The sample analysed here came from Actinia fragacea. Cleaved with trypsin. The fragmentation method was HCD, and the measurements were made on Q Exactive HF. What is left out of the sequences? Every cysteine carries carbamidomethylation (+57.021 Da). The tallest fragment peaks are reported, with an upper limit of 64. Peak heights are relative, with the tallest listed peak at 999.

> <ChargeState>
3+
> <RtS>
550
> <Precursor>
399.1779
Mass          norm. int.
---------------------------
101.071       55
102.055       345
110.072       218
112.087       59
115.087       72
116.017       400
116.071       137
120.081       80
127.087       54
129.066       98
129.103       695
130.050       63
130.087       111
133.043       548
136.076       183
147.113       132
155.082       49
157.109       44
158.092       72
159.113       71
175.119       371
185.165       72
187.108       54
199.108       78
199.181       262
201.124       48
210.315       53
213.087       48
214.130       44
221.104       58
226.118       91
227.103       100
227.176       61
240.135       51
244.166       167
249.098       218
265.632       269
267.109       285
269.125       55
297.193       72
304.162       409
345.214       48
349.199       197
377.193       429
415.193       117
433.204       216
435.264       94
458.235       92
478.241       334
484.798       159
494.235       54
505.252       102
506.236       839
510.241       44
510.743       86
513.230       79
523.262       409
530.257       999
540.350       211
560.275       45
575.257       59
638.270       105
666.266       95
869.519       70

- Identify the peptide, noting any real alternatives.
  RGYECPEER
Match confidence: 99%

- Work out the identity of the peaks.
  imm E	102.055
imm R-NH3	112.087
imm C(cam)	133.043
imm Y	136.076
y_1-H2O	157.109
y_1-NH3	158.092
y_1	175.119
b_2	214.130
y_4^2+	265.632
y_2	304.162
a_3	349.199
b_3	377.193
y_3-H2O	415.193
y_3	433.204
a_4	478.241
b_4	506.236
y_4-NH3	513.230
y_4	530.257
a_5	638.270
b_5	666.266

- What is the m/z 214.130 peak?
  For m/z 214.130, the assignment is b_2: the first 2 residues (RG), charge 1+.

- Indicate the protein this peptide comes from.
  Protein DD3-3-like (LOC116297768, A0A6P8I327, Actinia tenebrosa), residues 208 to 216; the same sequence is also encoded elsewhere (other genes: 1).

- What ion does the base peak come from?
  m/z 530.257: y_4, the last 4 residues (PEER), charge 1+.